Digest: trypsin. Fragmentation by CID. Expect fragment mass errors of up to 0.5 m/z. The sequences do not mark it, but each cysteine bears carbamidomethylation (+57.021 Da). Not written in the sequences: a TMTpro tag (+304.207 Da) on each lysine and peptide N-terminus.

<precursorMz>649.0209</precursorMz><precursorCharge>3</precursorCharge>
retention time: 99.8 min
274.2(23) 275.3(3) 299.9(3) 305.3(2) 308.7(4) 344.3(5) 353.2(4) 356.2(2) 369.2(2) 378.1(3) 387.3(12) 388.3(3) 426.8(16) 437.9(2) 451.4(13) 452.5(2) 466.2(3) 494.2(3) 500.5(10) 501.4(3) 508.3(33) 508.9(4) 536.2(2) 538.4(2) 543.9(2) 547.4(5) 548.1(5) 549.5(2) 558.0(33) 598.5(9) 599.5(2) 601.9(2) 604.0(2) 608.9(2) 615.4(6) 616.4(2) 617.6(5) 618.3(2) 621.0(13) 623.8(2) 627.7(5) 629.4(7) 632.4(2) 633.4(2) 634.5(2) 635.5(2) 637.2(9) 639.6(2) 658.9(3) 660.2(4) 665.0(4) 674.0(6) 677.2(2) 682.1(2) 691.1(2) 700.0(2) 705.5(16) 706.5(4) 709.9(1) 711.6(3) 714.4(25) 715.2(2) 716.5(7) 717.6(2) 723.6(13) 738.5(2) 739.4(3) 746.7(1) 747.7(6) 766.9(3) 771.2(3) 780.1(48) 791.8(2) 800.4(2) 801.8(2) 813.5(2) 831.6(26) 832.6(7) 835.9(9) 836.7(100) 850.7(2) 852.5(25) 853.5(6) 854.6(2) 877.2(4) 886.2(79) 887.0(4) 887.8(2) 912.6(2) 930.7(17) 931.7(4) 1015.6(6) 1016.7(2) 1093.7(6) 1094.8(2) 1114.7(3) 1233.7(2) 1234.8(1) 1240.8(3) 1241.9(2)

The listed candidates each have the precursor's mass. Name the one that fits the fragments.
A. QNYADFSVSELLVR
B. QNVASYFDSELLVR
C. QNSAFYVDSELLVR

It's C: QNSAFYVDSELLVR.

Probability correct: 99%
Assigned peaks:
| m/z | ion |
|---|---|
| 274.2 | y2 |
| 387.3 | y3 |
| 388.3 | y3 isotope |
| 426.8 | b5 2+ |
| 500.5 | y4 |
| 501.4 | y4 isotope |
| 508.3 | b6 2+ |
| 558.0 | b7 2+ |
| 615.4 | b8 2+ |
| 621.0 | y10 2+ |
| 629.4 | y5 |
| 658.9 | b9 2+ |
| 705.5 | b4 |
| 706.5 | b4 isotope |
| 714.4 | b10-H2O 2+ |
| 716.5 | y6 |
| 717.6 | y6 isotope |
| 723.6 | b10 2+ |
| 780.1 | b11 2+ |
| 831.6 | y7 |
| 832.6 | y7 isotope |
| 836.7 | b12 2+ |
| 852.5 | b5 |
| 853.5 | b5 isotope |
| 886.2 | b13 2+ |
| 912.6 | y8-H2O |
| 930.7 | y8 |
| 931.7 | y8 isotope |
| 1015.6 | b6 |
| 1016.7 | b6 isotope |
| 1093.7 | y9 |
| 1094.8 | y9 isotope |
| 1114.7 | b7 |
| 1240.8 | y10 |
| 1241.9 | y10 isotope |